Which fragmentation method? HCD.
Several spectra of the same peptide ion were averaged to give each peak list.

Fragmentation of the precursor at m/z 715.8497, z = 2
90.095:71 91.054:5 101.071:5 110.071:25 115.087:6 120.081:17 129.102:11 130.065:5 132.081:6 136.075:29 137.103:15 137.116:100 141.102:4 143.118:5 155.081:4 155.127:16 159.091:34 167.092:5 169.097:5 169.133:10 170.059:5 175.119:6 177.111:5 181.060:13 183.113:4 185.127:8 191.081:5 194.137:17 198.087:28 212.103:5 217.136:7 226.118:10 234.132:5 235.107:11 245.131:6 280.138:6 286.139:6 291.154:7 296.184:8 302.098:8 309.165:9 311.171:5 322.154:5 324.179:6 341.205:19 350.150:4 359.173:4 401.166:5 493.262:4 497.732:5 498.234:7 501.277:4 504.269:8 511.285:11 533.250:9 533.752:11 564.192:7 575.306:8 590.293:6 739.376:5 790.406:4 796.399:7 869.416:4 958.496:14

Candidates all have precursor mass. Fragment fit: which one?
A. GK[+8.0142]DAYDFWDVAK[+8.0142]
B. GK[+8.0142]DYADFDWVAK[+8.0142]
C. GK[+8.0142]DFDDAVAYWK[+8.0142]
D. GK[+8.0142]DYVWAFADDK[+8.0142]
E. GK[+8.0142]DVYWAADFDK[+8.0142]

C fits best. b and y ion matches: 3 for A, 3 for B, 6 for C, 3 for D and 3 for E.

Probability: 0.99
Fragment assignments: {"120.081": "immonium F", "136.075": "immonium Y", "137.116": "y1-H2O", "155.127": "y1", "159.091": "immonium W", "177.111": "b2-NH3", "194.137": "b2", "286.139": "internal DAV", "291.154": "b3-H2O", "302.098": "internal DDA", "309.165": "b3", "324.179": "y2-NH3", "341.205": "y2", "401.166": "internal DDAV", "504.269": "y3", "575.306": "y4"}